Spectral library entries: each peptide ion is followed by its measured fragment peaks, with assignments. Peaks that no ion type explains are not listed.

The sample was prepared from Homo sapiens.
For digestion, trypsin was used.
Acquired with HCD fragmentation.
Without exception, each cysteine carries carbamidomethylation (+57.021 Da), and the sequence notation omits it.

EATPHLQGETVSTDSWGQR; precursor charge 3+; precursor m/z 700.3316
1145.568 -> 169 "b11-H2O+"
1064.502 -> 203 "b10+"
1046.480 -> 300 "b10-H2O+"
1035.490 -> 121 "y9+"
963.457 -> 184 "b9+"
945.445 -> 177 "b9-H2O+"
936.418 -> 999 "y8+"
918.415 -> 62 "y8-H2O+"
849.383 -> 392 "y7+"
816.399 -> 59 "b8-H2O+"
777.384 -> 76 "b7+"
759.381 -> 204 "b7-H2O+"
748.341 -> 462 "y6+"
649.335 -> 62 "b6+"
633.313 -> 508 "y5+"
631.318 -> 40 "b6-H2O+"
546.283 -> 173 "y4+"
523.752 -> 55 "b10-H2O++"
518.233 -> 39 "b5-H2O+"
360.201 -> 121 "y3+"
302.133 -> 27 "b3+"
284.124 -> 51 "b3-H2O+"
235.119 -> 55 "internal PH"
201.123 -> 27 "internal TV"
201.086 -> 35 "b2+"
175.119 -> 129 "y1+"
173.129 -> 52 "internal TV-CO"
Conf.: high, 99%

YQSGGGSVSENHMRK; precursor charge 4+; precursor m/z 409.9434
901.435 -> 117 "y7+"
814.404 -> 32 "y6+"
685.358 -> 123 "y5+"
637.259 -> 40 "b7+"
620.801 -> 113 "y12-H2O++"
619.249 -> 50 "b7-H2O+"
592.278 -> 34 "y11-H2O++"
571.319 -> 54 "y4+"
544.270 -> 52 "y9++"
500.752 -> 219 "y8++"
492.247 -> 36 "y8-NH3++"
451.219 -> 999 "y7++"
442.709 -> 129 "y7-NH3++"
442.218 -> 90 "y7-H2O++"
434.254 -> 88 "y3+"
407.703 -> 94 "y6++"
379.165 -> 35 "b3+"
343.182 -> 168 "y5++"
303.215 -> 41 "y2+"
292.129 -> 164 "b2+"
145.062 -> 38 "internal SG"
136.076 -> 432 "immonium Y"
130.087 -> 38 "y1-NH3+"
129.103 -> 92 "y1-H2O+"
Conf.: high, 99%

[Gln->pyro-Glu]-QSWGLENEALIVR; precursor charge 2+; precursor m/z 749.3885
1113.625 -> 239 "y10+"
1056.601 -> 147 "y9+"
943.522 -> 999 "y8+"
926.507 -> 201 "y8-H2O+ iso1"
925.510 -> 177 "y8-H2O+"
814.479 -> 771 "y7+"
797.452 -> 100 "y7-NH3+"
700.436 -> 307 "y6+"
571.392 -> 487 "y5+"
555.251 -> 93 "b5+"
500.356 -> 254 "y4+"
442.172 -> 932 "b4+"
428.214 -> 92 "internal NEAL"
424.162 -> 484 "b4-H2O+"
414.180 -> 117 "a4+"
387.272 -> 439 "y3+"
385.151 -> 316 "b3+"
367.140 -> 301 "b3-H2O+"
357.155 -> 129 "a3+"
315.129 -> 139 "internal NEA"
314.171 -> 36 "internal EAL"
297.119 -> 78 "internal NEA-H2O"
274.188 -> 524 "y2+"
257.161 -> 137 "y2-NH3+"
244.091 -> 88 "internal EN"
226.082 -> 87 "internal EN-H2O"
213.160 -> 37 "internal IV"
185.165 -> 76 "internal IV-CO"
175.119 -> 778 "y1+"
171.113 -> 102 "internal GL"
159.092 -> 882 "immonium W"
143.118 -> 278 "internal GL-CO"
102.056 -> 38 "immonium E"
Conf.: high, 99%